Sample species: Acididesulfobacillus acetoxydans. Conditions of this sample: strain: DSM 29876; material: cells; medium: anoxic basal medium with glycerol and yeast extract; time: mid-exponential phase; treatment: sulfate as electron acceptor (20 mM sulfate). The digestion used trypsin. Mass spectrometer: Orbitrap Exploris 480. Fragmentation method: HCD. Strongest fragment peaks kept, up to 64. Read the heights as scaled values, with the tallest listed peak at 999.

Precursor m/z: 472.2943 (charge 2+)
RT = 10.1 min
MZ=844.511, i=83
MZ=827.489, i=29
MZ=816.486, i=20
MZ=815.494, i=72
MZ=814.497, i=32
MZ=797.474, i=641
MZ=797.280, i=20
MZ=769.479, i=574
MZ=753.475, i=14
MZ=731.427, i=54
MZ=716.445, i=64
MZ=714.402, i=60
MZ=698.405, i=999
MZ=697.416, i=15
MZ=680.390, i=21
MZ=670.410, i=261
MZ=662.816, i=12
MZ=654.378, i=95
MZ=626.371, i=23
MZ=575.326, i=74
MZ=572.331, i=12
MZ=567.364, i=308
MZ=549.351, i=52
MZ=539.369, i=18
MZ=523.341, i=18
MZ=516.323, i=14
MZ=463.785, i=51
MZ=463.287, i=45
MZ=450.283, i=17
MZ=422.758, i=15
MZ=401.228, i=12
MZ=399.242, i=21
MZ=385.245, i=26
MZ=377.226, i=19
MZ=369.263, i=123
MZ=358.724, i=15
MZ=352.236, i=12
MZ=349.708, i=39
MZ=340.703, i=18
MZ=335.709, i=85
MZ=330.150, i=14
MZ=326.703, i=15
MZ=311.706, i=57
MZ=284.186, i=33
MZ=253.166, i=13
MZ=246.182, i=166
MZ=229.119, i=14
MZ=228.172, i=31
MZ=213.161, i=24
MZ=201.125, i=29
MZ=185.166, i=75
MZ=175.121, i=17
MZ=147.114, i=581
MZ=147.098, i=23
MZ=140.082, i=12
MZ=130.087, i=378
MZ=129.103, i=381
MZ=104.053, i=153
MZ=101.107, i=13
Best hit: VLRPTMVK (99%)
Modified residues: none; Molecular formula: C42H78N12O10S; Calculated mass: 942.5685 Da; Matched intensity: 88%; Bond coverage: 6 of 7; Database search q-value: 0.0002; Source protein: Protein GrpE (grpE, A0A8S0VVF0); Neutral mass: 942.574 Da
Fragment assignments: 147.114 (y1); 246.182 (y2); 377.226 (y3); 575.326 (y5); 731.427 (y6); 844.511 (y7); 422.758 (y7++); 213.161 (b2); 369.263 (b3); 567.364 (b5); 284.186 (b5++); 698.405 (b6); 349.708 (b6++); 797.474 (b7); 399.242 (b7++); 129.103 (y1-H2O); 130.087 (y1-NH3); 228.172 (y2-H2O); 714.402 (y6-NH3); 827.489 (y7-NH3); 352.236 (b3-NH3); 549.351 (b5-H2O); 680.390 (b6-H2O); 340.703 (b6-H2O++); 185.166 (a2); 539.369 (a5); 670.410 (a6); 769.479 (a7); 463.287 (precursor-H2O++); 463.785 (precursor-NH3++); 330.150 (internal-PTM); 101.107 (Imm-K); 104.053 (Imm-M)